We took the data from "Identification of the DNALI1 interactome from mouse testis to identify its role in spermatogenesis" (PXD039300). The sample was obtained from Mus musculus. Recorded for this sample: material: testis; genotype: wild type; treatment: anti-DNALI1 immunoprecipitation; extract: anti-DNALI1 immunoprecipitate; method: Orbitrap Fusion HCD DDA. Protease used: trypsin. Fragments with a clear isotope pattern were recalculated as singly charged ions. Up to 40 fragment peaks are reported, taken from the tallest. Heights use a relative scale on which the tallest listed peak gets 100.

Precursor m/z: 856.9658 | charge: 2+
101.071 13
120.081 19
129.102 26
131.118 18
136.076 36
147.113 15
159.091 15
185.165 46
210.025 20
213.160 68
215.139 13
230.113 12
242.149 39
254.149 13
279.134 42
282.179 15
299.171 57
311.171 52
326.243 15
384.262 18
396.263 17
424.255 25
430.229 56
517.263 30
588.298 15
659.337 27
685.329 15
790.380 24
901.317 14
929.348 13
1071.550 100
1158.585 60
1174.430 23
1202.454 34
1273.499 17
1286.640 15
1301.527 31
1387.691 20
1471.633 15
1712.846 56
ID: IVLTQSPALMAASPGEK 99%
Modifications: none | Molecular formula: C75H129N19O24S | Theoretical neutral mass: 1711.9179 Da | Share of listed intensity explained: 49% | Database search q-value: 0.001 | Species: Mus musculus | Measured neutral mass: 1711.917 Da | Cleavage: one end was not made by the enzyme | Order not shown by the fragments: I1-V2, P7-L9, P14-E16
Matched peaks: 147.11 y1; 430.23 y4; 517.26 y5; 588.30 y6; 659.34 y7; 790.38 y8; 1071.55 y11; 1158.59 y12; 1286.64 y13; 1387.69 y14; 213.16 b2; 326.24 b3; 129.10 y1-H2O; 185.17 a2; 215.14 internal LT; 230.11 internal TQ; 282.18 internal PAL; 101.07 Q immonium